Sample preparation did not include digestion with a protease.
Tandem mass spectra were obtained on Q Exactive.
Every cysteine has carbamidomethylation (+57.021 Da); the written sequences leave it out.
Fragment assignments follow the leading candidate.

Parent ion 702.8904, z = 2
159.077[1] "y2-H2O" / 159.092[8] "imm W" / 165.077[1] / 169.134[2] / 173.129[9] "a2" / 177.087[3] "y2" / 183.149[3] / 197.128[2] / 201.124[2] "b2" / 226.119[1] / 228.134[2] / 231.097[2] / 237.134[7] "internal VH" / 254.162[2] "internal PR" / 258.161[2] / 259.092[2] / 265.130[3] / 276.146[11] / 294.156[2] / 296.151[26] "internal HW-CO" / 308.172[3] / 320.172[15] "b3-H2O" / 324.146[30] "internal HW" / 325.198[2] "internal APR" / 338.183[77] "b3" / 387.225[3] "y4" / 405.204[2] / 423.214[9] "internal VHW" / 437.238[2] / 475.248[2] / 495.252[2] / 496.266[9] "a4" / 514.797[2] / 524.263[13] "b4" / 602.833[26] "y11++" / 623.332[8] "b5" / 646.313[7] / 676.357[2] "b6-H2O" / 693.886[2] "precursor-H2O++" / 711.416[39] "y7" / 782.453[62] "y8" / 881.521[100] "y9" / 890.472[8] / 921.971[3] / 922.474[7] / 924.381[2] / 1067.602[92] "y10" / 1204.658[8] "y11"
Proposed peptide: TVHWVAPRAPITG
ID confidence: confident
Modified residues: none | Molecular formula: C65H101N19O16 | Theoretical neutral mass: 1403.7674 Da | Precursor error: -0.8 ppm | Cleavages seen: 7 of 12 | Protein: Fibronectin (Fn1, P11276) | Position in protein: 1465-1477 | Taxon: Mus musculus | Precursor neutral mass: 1403.766 Da